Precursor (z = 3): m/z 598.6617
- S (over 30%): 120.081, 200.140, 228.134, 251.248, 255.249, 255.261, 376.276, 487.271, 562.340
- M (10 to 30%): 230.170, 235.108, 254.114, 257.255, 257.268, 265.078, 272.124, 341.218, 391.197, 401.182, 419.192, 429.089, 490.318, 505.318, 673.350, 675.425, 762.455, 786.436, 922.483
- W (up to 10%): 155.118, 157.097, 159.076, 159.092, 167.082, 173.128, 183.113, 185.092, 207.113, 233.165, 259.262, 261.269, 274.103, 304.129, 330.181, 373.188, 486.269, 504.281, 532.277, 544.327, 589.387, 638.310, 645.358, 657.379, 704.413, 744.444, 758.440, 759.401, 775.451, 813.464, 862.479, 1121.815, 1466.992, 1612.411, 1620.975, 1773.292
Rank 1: NILPSSFIC(+57.02)SLGEK(+229.16)
Assignment confidence: 99%
Other possibilities: none found
PTMs: carbamidomethylation on C9 and a TMT 6/10/11-plex tag on K14
Monoisotopic mass: 1792.9596 Da
Precursor error: +2.0 ppm
Explained intensity: 49%
Cleavages seen: 9 of 13
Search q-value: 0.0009
Observed mass: 1792.963 Da
Order not fixed by the main ion series: N1-I2, P4-F7
Ions assigned: a2 (200.140); y3 (562.340); b2 (228.134); imm. F (120.081); y1 (376.276); tag ion (230.170); y5 (762.455); internal PSS-H2O (254.114); internal PSS (272.124); y2 (505.318); b3 (341.218); y4 (675.425); y6 (922.483); internal PSSF (419.192); internal PSSFI (532.277); y3-H2O (544.327); b7 (759.401); y5-H2O (744.444)

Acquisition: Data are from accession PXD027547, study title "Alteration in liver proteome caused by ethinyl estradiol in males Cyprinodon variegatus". The sample material stems from Cyprinodon variegatus. The protease used was trypsin. The spectra were recorded on LTQ Orbitrap Elite.